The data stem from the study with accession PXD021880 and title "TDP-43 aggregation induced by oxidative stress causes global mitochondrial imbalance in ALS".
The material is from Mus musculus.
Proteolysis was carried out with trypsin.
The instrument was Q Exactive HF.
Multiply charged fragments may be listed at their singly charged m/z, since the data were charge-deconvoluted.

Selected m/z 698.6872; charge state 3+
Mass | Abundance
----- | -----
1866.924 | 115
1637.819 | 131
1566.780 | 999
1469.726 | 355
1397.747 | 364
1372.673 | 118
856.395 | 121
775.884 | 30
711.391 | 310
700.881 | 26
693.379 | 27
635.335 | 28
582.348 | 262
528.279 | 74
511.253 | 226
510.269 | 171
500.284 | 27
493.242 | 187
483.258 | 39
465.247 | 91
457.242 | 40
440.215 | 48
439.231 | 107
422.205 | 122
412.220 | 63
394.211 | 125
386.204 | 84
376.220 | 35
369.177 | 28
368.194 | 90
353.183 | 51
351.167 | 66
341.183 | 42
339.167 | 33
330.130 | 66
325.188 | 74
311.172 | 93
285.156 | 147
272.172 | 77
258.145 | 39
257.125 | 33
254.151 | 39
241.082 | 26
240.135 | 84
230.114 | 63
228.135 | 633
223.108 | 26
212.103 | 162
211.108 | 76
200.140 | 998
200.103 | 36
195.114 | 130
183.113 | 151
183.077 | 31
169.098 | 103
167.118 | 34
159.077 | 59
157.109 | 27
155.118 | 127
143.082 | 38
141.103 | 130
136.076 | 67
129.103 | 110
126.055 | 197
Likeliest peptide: NLGTAAPPPPGSHADEPGRPR, secure, 99%
Molecular formula: C89H140N30O29 | Error: -0.2 ppm | Intensity explained: 71% | Backbone bonds with an ion: 10 of 20 | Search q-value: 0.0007 | Protein: Ribosomal oxygenase 1 (Riox1, Q9JJF3) | Position in protein: 123-143 | Protein's organism: Mus musculus | Precursor neutral mass: 2093.040 Da | Stretches of unproven order: N1-L2, P9-D15, P17-R19, P20-R21
Peak identities: 141.103 internal AP-CO, 143.082 internal AA, 157.109 y1-H2O, 159.077 internal GT, 167.118 internal PP-CO, 169.098 internal AP, 195.114 internal PP, 200.140 a2, 211.108 b2-NH3, 212.103 internal GTA-H2O, 228.135 b2, 230.114 internal GTA, 240.135 internal AAP, 272.172 y2, 285.156 b3, 339.167 internal PPGS, 341.183 internal TAAP, 368.194 b4-H2O, 369.177 b4-NH3, 386.204 b4, 439.231 b5-H2O, 440.215 b5-NH3, 457.242 b5, 500.284 a6, 510.269 b6-H2O, 511.253 b6-NH3, 528.279 b6, 582.348 y5, 693.379 y6-H2O, 711.391 y6, 1372.673 y13, 1469.726 y14, 1566.780 y15, 1637.819 y16, 1866.924 y19